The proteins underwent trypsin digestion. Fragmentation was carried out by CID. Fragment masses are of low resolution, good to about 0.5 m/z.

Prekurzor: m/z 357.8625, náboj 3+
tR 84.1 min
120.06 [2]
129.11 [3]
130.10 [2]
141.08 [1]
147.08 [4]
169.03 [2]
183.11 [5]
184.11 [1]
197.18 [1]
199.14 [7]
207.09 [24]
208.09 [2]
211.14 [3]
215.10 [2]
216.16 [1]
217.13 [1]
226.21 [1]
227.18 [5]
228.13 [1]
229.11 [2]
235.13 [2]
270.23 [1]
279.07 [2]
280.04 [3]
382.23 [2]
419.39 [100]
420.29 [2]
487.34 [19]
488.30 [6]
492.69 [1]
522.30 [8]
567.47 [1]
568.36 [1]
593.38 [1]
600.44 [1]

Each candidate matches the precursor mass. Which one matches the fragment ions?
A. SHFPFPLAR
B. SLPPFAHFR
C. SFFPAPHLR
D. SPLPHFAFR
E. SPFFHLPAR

Answer: C
Per candidate, the matched b and y ions number 3 for A, 1 for B, 6 for C, 3 for D and 3 for E.

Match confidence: 0.98
Explained peaks:
a2	207.09
y7+++	280.04
y7++	419.39
y4	522.30